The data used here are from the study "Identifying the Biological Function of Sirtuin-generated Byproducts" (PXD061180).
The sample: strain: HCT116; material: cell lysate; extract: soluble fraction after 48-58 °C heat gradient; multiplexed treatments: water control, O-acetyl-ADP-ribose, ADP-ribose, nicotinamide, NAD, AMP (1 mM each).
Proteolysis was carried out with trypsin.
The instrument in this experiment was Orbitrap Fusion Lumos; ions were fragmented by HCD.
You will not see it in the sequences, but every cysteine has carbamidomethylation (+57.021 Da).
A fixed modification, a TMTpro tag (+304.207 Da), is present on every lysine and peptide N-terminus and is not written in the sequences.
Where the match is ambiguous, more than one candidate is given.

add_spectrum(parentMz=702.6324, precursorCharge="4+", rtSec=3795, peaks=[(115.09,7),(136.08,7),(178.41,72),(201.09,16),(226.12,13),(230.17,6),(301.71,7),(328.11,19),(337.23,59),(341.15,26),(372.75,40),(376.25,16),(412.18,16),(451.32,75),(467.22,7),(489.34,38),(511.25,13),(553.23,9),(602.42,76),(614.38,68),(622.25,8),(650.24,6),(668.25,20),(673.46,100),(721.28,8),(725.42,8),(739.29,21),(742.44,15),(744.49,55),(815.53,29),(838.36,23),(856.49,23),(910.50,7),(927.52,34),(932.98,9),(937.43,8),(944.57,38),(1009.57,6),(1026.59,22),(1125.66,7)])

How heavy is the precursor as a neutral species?
The m/z less the proton mass (1.00728), all multiplied by 4, is 2806.500 Da.

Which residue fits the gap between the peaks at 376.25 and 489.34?
The match is leucine or isoleucine (L/I): gap 113.09, residue mass 113.08.

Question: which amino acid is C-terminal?
K (lysine).

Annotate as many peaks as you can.
y1 451.32
y2 614.38
y3 742.44
y4 856.49
y5 927.52
y6 1026.59
y7 1125.66
b1 376.25
b2 489.34
b3 602.42
b4 673.46
b5 744.49
b6 815.53
b7 944.57
y3-NH3 725.42
y5-NH3 910.50
y6-NH3 1009.57
internal-AE 201.09
internal-PQ 226.12
internal-PDD 328.11
internal-DPQ 341.15
internal-PQDA 412.18
internal-PQDAV 511.25
internal-PDDPQ 553.23
internal-PDDPQD 668.25
Y immonium 136.08

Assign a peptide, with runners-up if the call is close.
ALLAAAEPDDPQDAVVANQYK
Confidence: almost certain

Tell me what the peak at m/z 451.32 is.
The annotation at m/z 451.32 is y1, which stands for the last residue (K), charge 1+.

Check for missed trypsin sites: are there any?
None.

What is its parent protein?
Ubiquitin-conjugating enzyme E2 K (UBE2K, P61086), residues 115 to 135.